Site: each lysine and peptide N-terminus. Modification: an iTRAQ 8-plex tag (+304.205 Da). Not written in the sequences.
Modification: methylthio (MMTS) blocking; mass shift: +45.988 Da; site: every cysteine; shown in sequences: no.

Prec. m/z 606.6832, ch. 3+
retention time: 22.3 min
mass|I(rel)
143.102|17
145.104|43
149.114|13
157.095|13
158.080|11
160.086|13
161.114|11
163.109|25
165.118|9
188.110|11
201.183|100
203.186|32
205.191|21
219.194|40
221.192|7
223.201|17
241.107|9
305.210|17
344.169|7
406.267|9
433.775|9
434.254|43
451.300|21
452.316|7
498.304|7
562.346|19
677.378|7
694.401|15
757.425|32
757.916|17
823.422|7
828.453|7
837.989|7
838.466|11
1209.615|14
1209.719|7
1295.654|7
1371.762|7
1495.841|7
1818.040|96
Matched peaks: 694.401 y3+, 434.254 b1+, 433.775 b2++, 498.304 b3++, 562.346 y2-H2O+, 677.378 y3-NH3+, 406.267 a1+, 1818.040 parent+, 305.210 cleaved tag
Best match: EKEENEK
ID confidence: 85%
Modified residues: only the fixed ones
Molecular formula: C57[13C]21H132N19[15N]3O26
Matched intensity: 29%
Backbone bonds with an ion: 4 of 6

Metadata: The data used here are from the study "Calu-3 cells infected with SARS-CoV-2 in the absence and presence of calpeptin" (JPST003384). Sample from Homo sapiens. Proteolysis was carried out with trypsin. Source instrument: TripleTOF 5600.